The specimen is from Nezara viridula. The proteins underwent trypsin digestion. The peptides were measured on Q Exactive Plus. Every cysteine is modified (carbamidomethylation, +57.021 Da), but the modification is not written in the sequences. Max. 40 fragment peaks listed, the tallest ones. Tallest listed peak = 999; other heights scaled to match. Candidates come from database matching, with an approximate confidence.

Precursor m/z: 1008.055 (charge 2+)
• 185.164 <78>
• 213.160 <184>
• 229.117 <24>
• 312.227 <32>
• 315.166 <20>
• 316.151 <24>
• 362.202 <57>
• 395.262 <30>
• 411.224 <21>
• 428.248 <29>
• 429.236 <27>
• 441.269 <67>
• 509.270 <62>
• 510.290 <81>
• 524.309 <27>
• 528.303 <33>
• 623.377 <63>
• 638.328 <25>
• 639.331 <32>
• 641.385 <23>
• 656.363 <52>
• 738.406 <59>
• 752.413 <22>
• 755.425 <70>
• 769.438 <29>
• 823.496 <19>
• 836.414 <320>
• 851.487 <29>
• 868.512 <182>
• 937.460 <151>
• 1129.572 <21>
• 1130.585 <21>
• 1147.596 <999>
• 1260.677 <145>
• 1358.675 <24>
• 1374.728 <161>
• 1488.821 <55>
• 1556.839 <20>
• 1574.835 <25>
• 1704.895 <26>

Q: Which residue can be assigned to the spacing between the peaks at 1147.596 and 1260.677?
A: The residue matching the gap of 113.081 is leucine or isoleucine (L/I), residue mass 113.084.

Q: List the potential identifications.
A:
1) VLVESLNLPLTPTEFSQK - almost certain

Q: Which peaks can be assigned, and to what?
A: 185.164 a2; 213.160 b2; 229.117 VE internal; 312.227 b3; 315.166 SLN internal; 316.151 VES internal; 362.202 y3; 428.248 SLNL internal; 429.236 LVES internal; 441.269 b4; 509.270 y4; 510.290 b5-H2O; 528.303 b5; 623.377 b6-H2O; 639.331 PLTPTE internal; 641.385 b6; 738.406 b7-NH3; 755.425 b7; 836.414 y7; 851.487 b8-NH3; 868.512 b8; 937.460 y8; 1147.596 y10; 1260.677 y11; 1374.728 y12; 1488.821 b14-H2O; 1556.839 y14-H2O; 1574.835 y14

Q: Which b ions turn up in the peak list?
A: b2, b3, b4, b5, b6, b7 and b8.

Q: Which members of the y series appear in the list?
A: y3, y4, y7, y8, y10, y11, y12 and y14.

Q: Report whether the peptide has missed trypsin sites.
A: Zero.

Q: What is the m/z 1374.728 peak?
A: The annotation at m/z 1374.728 is y12, which stands for the last 12 residues (NLPLTPTEFSQK), charge 1+.